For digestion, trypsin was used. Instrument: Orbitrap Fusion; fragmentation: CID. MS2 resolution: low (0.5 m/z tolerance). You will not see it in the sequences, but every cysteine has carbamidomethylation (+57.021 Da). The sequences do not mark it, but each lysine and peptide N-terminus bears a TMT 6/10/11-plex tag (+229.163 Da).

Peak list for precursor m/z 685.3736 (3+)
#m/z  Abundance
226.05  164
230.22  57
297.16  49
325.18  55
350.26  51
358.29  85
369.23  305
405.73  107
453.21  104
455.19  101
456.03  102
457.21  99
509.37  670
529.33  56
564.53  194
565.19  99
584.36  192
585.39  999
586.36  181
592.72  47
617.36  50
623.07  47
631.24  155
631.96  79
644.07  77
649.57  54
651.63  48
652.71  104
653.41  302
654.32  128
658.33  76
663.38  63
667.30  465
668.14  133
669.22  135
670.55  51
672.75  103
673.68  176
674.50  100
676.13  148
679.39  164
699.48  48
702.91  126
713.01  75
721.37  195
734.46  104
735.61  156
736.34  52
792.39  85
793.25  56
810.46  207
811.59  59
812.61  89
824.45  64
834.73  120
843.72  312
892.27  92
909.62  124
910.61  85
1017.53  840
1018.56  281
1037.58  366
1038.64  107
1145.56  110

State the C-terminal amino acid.
It is arginine (R).

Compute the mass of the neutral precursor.
In daltons, 2053.099, from (m/z − 1.00728) × 3.

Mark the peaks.
585.39 b3 | 1017.53 y9 | 509.37 y9^2 | 667.30 b10^2 | 1037.58 b7 | 843.72 b13^2 | 369.23 y3 | 1018.56 y9 13C | 810.46 b5 | 721.37 y6 | 584.36 y5 | 586.36 b3 13C | 679.39 prec-H2O^3 | 735.61 y13^2 | 909.62 b6 | 1145.56 y10 | 1038.64 b7 13C | 892.27 b14^2 | 910.61 b6 13C | 792.39 y7 | 358.29 b1 | 631.96 b9^2 | 658.33 b10-H2O^2 | 811.59 b5 13C | 793.25 y7 13C

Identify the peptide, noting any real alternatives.
  QVQPQVQPQAHSQPPR | 99%

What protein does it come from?
Cip1-interacting zinc finger protein (CIZ1, Q9ULV3), residues 402 to 417.